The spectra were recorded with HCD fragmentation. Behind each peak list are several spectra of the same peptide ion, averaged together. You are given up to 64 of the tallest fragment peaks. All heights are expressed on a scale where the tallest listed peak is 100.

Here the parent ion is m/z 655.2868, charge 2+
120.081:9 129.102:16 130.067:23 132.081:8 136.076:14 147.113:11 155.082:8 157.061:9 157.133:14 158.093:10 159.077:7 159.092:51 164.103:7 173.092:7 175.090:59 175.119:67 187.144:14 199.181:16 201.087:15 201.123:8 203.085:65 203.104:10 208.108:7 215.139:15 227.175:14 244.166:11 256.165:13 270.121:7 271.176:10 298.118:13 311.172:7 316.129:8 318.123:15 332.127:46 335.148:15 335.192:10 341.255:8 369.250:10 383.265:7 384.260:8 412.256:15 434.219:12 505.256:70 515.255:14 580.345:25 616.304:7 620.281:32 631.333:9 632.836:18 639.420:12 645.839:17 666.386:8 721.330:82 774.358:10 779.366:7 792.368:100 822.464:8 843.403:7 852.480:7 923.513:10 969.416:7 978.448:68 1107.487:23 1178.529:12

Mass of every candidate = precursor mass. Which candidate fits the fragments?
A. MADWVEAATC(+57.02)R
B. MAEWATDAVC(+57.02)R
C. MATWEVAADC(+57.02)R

Selected: B, MAEWATDAVC(+57.02)R. b and y ions that find a matching peak: 6 for A, 12 for B and 5 for C.

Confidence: 99%
Assigned peaks: internal-AT-H2O = 155.082; y1-NH3 = 158.093; immonium W = 159.092; internal-AT = 173.092; a2 = 175.090; y1 = 175.119; internal-AE = 201.087; b2 = 203.085; internal-EW-H2O = 298.118; internal-EW = 316.129; y2-NH3 = 318.123; b3 = 332.127; y2 = 335.148; y3 = 434.219; y4 = 505.256; y5 = 620.281; y6 = 721.330; y7-H2O = 774.358; y7 = 792.368; y8 = 978.448; y9 = 1107.487; y10 = 1178.529